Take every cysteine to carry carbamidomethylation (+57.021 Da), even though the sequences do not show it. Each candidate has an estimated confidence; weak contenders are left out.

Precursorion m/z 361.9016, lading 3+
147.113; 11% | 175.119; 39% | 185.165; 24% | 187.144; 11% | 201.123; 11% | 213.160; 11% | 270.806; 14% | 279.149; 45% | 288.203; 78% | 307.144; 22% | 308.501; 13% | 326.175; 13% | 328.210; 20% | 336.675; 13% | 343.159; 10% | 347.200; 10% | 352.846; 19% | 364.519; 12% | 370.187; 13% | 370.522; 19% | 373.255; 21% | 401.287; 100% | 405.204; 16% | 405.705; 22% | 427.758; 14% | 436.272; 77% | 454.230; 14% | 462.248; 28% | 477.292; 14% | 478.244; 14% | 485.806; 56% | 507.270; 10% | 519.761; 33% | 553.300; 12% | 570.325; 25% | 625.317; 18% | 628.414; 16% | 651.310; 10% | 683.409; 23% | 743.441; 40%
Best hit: LVKDNLIIR
Probability correct: 99%
Chemical formula: C49H90N14O13 | Precursor mass error: +1.7 ppm | Intensity explained: 55% | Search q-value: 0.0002 | Protein's organism: Toxoplasma gondii | Residues whose order the peaks leave open: none
Explained peaks: 175.119 [y1], 288.203 [y2], 401.287 [y3], 628.414 [y5], 743.441 [y6], 436.272 [y7²⁺], 485.806 [y8²⁺], 213.160 [b2], 570.325 [b5], 683.409 [b6], 427.758 [y7-NH3²⁺], 477.292 [y8-NH3²⁺], 553.300 [b5-NH3], 185.165 [a2], 343.159 [int DNL]

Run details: Sample: Toxoplasma gondii ME49. Conditions of this sample: extract: streptavidin enrichment of biotinylated proteins, in-gel tryptic digest. The peptides come from proteins digested with trypsin.